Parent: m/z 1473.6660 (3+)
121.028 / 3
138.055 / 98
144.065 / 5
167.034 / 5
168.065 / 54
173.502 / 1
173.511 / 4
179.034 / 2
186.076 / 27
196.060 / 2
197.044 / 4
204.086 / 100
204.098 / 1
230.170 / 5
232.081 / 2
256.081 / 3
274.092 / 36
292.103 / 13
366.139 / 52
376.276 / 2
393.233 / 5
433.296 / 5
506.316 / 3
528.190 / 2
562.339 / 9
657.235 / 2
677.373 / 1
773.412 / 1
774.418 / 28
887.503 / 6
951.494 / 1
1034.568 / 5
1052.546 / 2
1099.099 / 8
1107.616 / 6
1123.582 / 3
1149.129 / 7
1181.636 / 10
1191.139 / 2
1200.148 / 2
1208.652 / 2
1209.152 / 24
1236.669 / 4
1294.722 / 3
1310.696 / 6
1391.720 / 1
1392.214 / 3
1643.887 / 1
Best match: (tmt)-YLGN(HexNAc4Hex5NeuAc2)ATAIFFLPDEGK(tmt), 0.90
Elemental formula: C183[13C]8H298N26[15N]2O89
Calculated monoisotopic mass: 4417.9862 Da
Bond coverage: 10 of 15
Protein match: Alpha-1-antitrypsin (SERPINA1, P01009)
Species: Homo sapiens
Precursor neutral mass: 4417.976 Da
Order not shown by the fragments: G3-A7, P12-D13
Interpreted peaks: {"376.276": "y1", "433.296": "y2", "562.339": "y3", "774.418": "y5", "887.503": "y6", "1034.568": "y7", "1181.636": "y8", "1294.722": "y9", "393.233": "b1", "506.316": "b2", "1310.696": "b10-NH3", "138.055": "oxonium HexNAc fragment", "144.065": "oxonium HexNAc fragment", "168.065": "oxonium HexNAc-2H2O", "186.076": "oxonium HexNAc-H2O", "204.086": "oxonium HexNAc", "274.092": "oxonium NeuAc-H2O", "292.103": "oxonium NeuAc", "366.139": "oxonium HexHexNAc", "528.190": "oxonium Hex2HexNAc", "657.235": "oxonium HexHexNAcNeuAc", "1107.616": "Y0++", "1209.152": "Y1++", "1391.720": "Y3++", "230.170": "whole tag", "1392.214": "Y3++ isotope"}

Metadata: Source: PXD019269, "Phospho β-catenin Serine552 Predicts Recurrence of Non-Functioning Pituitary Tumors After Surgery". The sample is from Homo sapiens. Experimental condition: material: pituitary tumour tissue; clinical group: non-functioning pituitary tumour; extract: TiO2 phosphopeptide enrichment; tmt channels: non-invasive/non-recurrent (126), invasive (127, 129), recurrent (130); fraction: bRPLC fraction 11. Proteolysis was carried out with trypsin. Acquisition: HCD on LTQ Orbitrap.